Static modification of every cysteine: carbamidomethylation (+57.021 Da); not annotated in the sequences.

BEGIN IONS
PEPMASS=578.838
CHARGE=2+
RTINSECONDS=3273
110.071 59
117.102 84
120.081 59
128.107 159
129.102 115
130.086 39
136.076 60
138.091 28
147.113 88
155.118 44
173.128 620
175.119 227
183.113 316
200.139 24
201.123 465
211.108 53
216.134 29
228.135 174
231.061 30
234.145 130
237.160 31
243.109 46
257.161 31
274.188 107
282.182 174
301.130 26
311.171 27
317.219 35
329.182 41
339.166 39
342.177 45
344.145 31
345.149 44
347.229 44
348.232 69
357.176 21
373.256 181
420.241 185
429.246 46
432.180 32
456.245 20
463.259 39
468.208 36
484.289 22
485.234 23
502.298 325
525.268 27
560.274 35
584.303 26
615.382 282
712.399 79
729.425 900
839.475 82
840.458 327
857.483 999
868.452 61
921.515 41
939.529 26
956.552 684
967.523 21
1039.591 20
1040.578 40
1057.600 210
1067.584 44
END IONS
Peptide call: VTVQNLEVVR (confident, 99%)
Modified residues: none | Elemental formula: C50H89N15O16 | Theoretical neutral mass: 1155.6612 Da | Protein's organism: Dehalobacter restrictus | Observed mass: 1155.661 Da | Residues whose order the peaks leave open: none
Assignments: 175.12 [y1] | 274.19 [y2] | 373.26 [y3] | 502.30 [y4] | 615.38 [y5] | 729.43 [y6] | 857.48 [y7] | 429.25 [y7 2+] | 956.55 [y8] | 1057.60 [y9] | 201.12 [b2] | 257.16 [y2-NH3] | 484.29 [y4-H2O] | 712.40 [y6-NH3] | 839.48 [y7-H2O] | 840.46 [y7-NH3] | 420.24 [y7-H2O 2+] | 939.53 [y8-NH3] | 1039.59 [y9-H2O] | 1040.58 [y9-NH3] | 183.11 [b2-H2O] | 282.18 [b3-H2O] | 525.27 [b5-NH3] | 173.13 [a2] | 200.14 [internal VQ-CO] | 228.14 [internal VQ] | 243.11 [internal QN] | 311.17 [internal TVQ-H2O] | 329.18 [internal TVQ] | 339.17 [internal NLE-H2O] | 342.18 [internal VQN] | 357.18 [internal NLE] | 456.25 [internal NLEV] | 485.23 [internal QNLE]

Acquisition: The analysed material came from Dehalobacter restrictus. Digestion protease: trypsin. Acquisition details: instrument Orbitrap Exploris 480, fragmentation HCD.